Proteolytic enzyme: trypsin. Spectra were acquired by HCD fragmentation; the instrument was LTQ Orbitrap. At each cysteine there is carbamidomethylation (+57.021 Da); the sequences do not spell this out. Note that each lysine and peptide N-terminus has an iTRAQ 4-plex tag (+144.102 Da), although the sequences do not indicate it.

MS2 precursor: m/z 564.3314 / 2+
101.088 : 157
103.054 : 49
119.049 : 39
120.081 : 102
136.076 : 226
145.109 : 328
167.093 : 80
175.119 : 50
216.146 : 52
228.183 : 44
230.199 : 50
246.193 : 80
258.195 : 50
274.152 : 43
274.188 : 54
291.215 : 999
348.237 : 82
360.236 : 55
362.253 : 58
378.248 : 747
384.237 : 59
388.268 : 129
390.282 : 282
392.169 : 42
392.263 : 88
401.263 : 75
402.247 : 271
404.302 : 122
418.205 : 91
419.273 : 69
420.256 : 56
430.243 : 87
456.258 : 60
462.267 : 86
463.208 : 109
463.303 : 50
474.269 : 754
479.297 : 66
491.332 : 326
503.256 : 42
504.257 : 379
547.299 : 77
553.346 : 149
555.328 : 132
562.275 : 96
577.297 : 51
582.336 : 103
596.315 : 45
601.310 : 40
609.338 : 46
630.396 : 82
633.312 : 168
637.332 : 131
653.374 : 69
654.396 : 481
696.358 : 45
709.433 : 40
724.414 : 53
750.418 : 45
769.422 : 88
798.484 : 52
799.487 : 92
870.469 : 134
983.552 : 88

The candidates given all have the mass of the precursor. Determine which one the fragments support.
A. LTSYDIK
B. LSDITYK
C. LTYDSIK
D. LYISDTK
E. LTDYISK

LTDYISK, option E. Series b and y, matched ions: 6 for A, 4 for B, 7 for C, 4 for D and 10 for E.

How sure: 99%
Explained peaks: 136.076 -> Y immonium, 145.109 -> whole tag, 230.199 -> a1, 258.195 -> b1, 274.188 -> y1-NH3, 291.215 -> y1, 360.236 -> y2-H2O, 378.248 -> y2, 456.258 -> b3-H2O, 474.269 -> b3, 491.332 -> y3, 555.328 -> p-H2O++, 609.338 -> a4, 637.332 -> b4, 654.396 -> y4, 750.418 -> b5, 769.422 -> y5, 870.469 -> y6